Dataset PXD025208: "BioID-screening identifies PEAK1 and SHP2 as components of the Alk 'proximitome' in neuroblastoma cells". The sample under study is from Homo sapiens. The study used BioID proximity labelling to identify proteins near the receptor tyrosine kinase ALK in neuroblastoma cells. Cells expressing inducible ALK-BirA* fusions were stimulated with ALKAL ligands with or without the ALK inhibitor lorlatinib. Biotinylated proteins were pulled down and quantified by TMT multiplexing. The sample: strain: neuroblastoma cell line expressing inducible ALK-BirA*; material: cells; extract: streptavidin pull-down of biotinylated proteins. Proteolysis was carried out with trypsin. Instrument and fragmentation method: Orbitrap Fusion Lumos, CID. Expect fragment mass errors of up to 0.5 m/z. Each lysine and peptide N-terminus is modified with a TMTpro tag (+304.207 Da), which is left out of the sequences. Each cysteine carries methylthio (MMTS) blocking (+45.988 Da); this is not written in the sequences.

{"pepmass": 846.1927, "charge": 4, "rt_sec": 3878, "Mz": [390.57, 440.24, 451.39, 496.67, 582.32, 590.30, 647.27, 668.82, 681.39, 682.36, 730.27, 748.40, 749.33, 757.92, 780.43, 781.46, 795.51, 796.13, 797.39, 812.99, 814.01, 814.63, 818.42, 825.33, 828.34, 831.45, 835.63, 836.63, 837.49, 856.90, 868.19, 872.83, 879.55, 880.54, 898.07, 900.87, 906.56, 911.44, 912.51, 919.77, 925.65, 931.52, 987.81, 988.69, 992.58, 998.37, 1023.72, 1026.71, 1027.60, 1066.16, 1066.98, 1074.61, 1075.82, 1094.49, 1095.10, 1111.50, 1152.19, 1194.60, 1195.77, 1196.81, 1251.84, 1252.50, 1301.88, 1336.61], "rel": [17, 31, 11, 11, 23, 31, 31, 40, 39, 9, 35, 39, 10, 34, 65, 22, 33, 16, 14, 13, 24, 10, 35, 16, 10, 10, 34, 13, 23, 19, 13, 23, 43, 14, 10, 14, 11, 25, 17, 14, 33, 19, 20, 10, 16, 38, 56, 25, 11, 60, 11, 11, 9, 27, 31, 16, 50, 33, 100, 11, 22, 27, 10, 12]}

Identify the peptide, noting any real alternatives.
1. NYVVVLSDGPALHPAHAPQISYTGPSSSGR | near certain, 99%

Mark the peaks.
1195.77 = y24(2+), 780.43 = b4, 1066.16 = y21(2+), 1023.72 = b17(2+), 1152.19 = y23(2+), 879.55 = b5, 668.82 = y13(2+), 748.40 = y8, 681.39 = b3, 998.37 = y10, 730.27 = y22(3+), 835.63 = b13(2+), 757.92 = b19(3+), 1194.60 = b8, 795.51 = b20(3+), 925.65 = y18(2+), 590.30 = y6, 647.27 = y7, 1094.49 = y11-NH3 or y22(2+), 911.44 = y9, 582.32 = b2, 781.46 = b4 13C, 1251.84 = b9 or y25(2+), 856.90 = y17(2+), 912.51 = y9 13C, 992.58 = b6, 1111.50 = y11, 919.77 = b15(2+), 880.54 = b5 13C, 1336.61 = y13, 1301.88 = y26(2+), 749.33 = y8 13C, 682.36 = b3 13C

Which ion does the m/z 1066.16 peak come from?
The peak at m/z 1066.16 belongs to y21(2+), i.e. the last 21 residues (PALHPAHAPQISYTGPSSSGR), charge 2+.

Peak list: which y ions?
y6, y7, y8, y9, y10, y11, y13, y17, y18, y21, y22, y23, y24 and y26.

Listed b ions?
b2, b3, b4, b5, b6, b8, b13, b15, b17, b19 and b20.